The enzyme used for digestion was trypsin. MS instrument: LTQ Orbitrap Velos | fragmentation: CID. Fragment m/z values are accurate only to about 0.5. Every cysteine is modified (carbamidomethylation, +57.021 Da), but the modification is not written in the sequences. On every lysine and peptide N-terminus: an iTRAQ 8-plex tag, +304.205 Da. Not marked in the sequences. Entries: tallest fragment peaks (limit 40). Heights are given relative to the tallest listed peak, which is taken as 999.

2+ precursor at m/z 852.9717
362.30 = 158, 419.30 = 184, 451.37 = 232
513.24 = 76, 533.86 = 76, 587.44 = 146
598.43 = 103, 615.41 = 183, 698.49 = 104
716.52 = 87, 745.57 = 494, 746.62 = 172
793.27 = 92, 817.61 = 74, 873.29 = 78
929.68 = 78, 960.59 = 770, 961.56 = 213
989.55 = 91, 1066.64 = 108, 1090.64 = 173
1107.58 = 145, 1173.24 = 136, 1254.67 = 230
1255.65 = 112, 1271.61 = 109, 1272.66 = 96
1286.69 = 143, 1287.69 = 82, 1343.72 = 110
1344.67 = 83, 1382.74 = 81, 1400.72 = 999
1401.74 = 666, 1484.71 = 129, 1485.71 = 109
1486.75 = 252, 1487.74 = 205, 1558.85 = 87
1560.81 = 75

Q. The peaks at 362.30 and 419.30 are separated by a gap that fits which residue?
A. Spacing 57.00 -> glycine (G), residue mass 57.02.

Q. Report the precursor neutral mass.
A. Taking the proton mass 1.00728 off the m/z and then multiplying by 2 gives 1703.929 Da.

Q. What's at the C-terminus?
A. Lysine, K.

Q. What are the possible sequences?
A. GGPVTEDFFK (firm)

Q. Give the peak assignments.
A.
mz,ion
362.30,b1
419.30,b2
451.37,y1
587.44,a4
598.43,y2
615.41,b4
698.49,b5-H2O
716.52,b5
745.57,y3
746.62,y3 M+1
817.61,a6
960.59,b7
961.56,b7 M+1
989.55,y5
1090.64,y6
1107.58,b8
1254.67,b9
1255.65,b9 M+1
1286.69,y8
1287.69,y8 M+1
1343.72,y9
1344.67,y9 M+1

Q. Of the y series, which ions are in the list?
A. y1, y2, y3, y5, y6, y8 and y9.

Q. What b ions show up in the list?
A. b1, b2, b4, b5, b7, b8 and b9.